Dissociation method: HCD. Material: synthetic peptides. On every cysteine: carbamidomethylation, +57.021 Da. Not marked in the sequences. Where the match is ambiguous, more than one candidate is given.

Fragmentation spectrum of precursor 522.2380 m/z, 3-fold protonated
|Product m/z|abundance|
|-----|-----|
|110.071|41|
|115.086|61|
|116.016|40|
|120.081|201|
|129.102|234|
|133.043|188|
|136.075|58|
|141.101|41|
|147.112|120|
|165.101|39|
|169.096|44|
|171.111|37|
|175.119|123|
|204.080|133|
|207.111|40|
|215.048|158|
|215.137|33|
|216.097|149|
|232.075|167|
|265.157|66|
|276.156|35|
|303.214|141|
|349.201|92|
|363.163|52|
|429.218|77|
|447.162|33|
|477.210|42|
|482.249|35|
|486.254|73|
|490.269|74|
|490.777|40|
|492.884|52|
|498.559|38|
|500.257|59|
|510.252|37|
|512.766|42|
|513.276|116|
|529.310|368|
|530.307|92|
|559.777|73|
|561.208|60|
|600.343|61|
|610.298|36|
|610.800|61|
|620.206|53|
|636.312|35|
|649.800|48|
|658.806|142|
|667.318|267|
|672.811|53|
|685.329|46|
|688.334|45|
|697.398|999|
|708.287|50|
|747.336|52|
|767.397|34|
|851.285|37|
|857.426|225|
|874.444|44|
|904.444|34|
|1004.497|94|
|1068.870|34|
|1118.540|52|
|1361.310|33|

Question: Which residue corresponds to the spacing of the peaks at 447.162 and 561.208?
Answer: The peaks are 114.046 apart, matching asparagine (N) with residue mass 114.043.

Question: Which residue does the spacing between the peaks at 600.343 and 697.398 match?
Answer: A residue mass of 97.053, that of proline (P), matches the observed gap of 97.055.

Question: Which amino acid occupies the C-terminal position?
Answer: The residue is arginine (R).

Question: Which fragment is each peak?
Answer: 175.12 [y_1], 303.21 [y_2], 529.31 [y_4], 265.16 [y_4^2+], 600.34 [y_5], 697.40 [y_6], 349.20 [y_6^2+], 857.43 [y_7], 429.22 [y_7^2+], 1004.50 [y_8], 1118.54 [y_9], 559.78 [y_9^2+], 610.30 [y_10^2+], 667.32 [y_11^2+], 747.34 [y_12^2+], 498.56 [y_12^3+], 232.08 [b_2], 447.16 [b_4], 561.21 [b_5], 658.81 [y_11-NH3^2+], 851.29 [b_7-NH3], 204.08 [a_2], 141.10 [int(PA-CO)], 169.10 [int(PA)], 216.10 [int(NT)], 363.16 [int(TNF)], 477.21 [int(NTNF)], 120.08 [imm. F], 133.04 [imm. C(cam)]

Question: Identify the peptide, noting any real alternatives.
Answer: ACNTNFCPAPEKR, 0.99